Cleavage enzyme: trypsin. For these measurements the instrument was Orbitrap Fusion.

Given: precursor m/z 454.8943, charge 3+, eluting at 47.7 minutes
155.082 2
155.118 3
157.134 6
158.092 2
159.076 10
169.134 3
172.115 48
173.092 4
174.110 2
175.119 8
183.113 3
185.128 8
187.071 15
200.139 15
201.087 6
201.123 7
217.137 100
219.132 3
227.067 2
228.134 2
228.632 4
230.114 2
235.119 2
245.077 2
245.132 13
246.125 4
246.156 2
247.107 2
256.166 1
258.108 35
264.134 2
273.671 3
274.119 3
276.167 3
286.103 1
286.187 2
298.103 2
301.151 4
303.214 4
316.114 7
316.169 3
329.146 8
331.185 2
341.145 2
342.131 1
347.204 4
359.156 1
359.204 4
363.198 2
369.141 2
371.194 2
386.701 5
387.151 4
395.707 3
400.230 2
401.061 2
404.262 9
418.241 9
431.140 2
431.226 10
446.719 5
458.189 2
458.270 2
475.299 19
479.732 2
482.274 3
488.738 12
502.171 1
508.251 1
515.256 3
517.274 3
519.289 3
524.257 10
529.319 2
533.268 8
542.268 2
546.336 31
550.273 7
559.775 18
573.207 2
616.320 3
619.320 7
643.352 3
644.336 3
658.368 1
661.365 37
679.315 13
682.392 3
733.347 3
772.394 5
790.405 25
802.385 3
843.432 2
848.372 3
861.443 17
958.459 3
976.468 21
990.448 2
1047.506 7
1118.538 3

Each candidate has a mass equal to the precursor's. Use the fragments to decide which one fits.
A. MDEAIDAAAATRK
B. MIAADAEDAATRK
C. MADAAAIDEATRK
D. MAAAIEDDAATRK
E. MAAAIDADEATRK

B, that is, MIAADAEDAATRK. How many b and y ions match? 6 for A, 20 for B, 4 for C, 9 for D and 7 for E.

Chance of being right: 99%
Peak labels:
y2: 303.214
y3: 404.262
y4: 475.299
y5: 546.336
y5^2: 273.671
y6: 661.365
y6^2: 331.185
y7: 790.405
y7^2: 395.707
y8: 861.443
y8^2: 431.226
y9: 976.468
y9^2: 488.738
y10: 1047.506
y10^2: 524.257
y11: 1118.538
y11^2: 559.775
y12^2: 616.320
b2: 245.132
b3: 316.169
y2-NH3: 286.187
y4-NH3: 458.270
y6-H2O: 643.352
y6-NH3: 644.336
y7-H2O: 772.394
y7-H2O^2: 386.701
y8-H2O: 843.432
y9-H2O: 958.459
y9-H2O^2: 479.732
y10-H2O^2: 515.256
a2: 217.137
int. AT-H2O: 155.082
int. IA-CO: 157.134
int. AD-CO: 159.076
int. AT: 173.092
int. IA: 185.128
int. AD: 187.071
int. AE: 201.087
int. ED-H2O: 227.067
int. ED: 245.077
int. IAA: 256.166
int. AAD: 258.108
int. DAE-H2O: 298.103
int. DAE: 316.114
int. AADA: 329.146
int. DAAT: 359.156
int. IAAD: 371.194
int. ADAE: 387.151
int. AATR: 400.230
int. DAED: 431.140